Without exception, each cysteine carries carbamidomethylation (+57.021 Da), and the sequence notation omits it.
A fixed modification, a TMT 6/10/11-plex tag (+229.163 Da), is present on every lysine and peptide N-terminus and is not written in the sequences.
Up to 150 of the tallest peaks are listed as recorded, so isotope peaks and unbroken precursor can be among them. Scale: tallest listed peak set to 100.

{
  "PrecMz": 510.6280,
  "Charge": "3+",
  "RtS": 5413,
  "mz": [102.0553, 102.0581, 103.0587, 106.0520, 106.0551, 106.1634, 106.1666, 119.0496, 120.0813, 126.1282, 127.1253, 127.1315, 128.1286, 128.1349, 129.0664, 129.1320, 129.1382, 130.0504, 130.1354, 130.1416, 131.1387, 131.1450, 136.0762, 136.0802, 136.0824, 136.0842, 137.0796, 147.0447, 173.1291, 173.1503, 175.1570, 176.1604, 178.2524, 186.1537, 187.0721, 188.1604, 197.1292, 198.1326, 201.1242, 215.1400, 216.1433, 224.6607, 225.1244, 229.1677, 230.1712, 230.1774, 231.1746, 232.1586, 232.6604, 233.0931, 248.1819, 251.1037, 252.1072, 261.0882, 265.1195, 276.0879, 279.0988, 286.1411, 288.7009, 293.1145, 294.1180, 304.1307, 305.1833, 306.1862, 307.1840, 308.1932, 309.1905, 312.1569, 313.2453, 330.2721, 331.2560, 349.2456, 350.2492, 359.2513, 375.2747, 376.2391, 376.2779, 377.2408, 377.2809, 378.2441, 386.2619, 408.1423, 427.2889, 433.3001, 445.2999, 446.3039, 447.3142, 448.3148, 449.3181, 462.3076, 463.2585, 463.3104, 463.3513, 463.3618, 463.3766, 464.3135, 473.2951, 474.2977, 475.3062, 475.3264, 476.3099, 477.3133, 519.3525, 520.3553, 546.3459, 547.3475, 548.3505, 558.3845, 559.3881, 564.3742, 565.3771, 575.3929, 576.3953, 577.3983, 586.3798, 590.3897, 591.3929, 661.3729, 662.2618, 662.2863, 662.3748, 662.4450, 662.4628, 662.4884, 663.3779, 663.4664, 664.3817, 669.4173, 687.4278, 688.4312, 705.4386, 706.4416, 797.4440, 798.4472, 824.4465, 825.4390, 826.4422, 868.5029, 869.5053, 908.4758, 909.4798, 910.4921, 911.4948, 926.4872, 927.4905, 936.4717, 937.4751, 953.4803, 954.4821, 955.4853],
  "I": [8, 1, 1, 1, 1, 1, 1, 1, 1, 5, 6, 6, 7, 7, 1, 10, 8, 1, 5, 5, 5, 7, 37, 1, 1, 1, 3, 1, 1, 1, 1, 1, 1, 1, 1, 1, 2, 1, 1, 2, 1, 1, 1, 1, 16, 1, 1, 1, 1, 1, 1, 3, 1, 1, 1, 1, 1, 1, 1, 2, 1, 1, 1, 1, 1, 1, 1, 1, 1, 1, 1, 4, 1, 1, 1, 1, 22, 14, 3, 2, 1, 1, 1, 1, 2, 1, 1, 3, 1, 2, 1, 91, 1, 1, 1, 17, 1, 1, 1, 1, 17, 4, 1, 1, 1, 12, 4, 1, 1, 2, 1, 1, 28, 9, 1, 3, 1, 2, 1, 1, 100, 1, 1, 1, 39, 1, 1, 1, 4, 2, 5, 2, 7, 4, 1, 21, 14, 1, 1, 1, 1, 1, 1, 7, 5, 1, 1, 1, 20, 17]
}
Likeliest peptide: FVADYEISK
Probability correct: 0.99
Formula: C66[13C]8H114N12[15N]2O20
Mass error: +5.1 ppm
Intensity explained: 85%
Cleavages seen: 8 of 8
Neutral mass: 1528.862 Da
Order not shown by the fragments: none
Annotated peaks: 102.0553 = imm E, 103.0587 = imm E 13C, 120.0813 = imm F, 126.1282 = tag reporter, 127.1253 = tag reporter, 127.1315 = tag reporter, 128.1286 = tag reporter, 128.1349 = tag reporter, 129.1320 = tag reporter, 129.1382 = tag reporter, 130.1354 = tag reporter, 130.1416 = tag reporter, 131.1387 = tag reporter, 131.1450 = tag reporter, 136.0762 = imm Y, 173.1291 = IS-CO internal, 187.0721 = AD internal, 201.1242 = IS internal, 230.1712 = intact tag, 231.1746 = intact tag 13C, 232.1586 = y2++, 232.6604 = y2++ 13C, 251.1037 = DY-CO internal, 252.1072 = DY-CO internal 13C, 265.1195 = YE-CO internal, 279.0988 = DY internal, 286.1411 = VAD internal, 288.7009 = y3++, 293.1145 = YE internal, 294.1180 = YE internal 13C, 349.2456 = a1, 350.2492 = a1 13C, 359.2513 = y1-NH3, 376.2779 = y1, 377.2408 = b1, 377.2809 = y1 13C, 378.2441 = b1 13C, 408.1423 = DYE internal, 445.2999 = y2-H2O, 446.3039 = y2-H2O 13C, 448.3148 = a2, 449.3181 = a2 13C, 463.3104 = y2, 476.3099 = b2, 477.3133 = b2 13C, 519.3525 = a3, 520.3553 = a3 13C, 547.3475 = b3, 548.3505 = b3 13C, 558.3845 = y3-H2O, 559.3881 = y3-H2O 13C, 576.3953 = y3, 577.3983 = y3 13C, 662.3748 = b4, 687.4278 = y4-H2O, 688.4312 = y4-H2O 13C, 705.4386 = y4, 706.4416 = y4 13C, 797.4440 = a5, 798.4472 = a5 13C, 825.4390 = b5, 826.4422 = b5 13C, 868.5029 = y5, 869.5053 = y5 13C, 926.4872 = a6, 927.4905 = a6 13C, 936.4717 = b6-H2O, 937.4751 = b6-H2O 13C, 954.4821 = b6, 955.4853 = b6 13C

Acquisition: Organism: Desulfitobacterium hafniense DCB-2. Proteolysis: trypsin. Instrument: Orbitrap Fusion Lumos; fragmentation: HCD.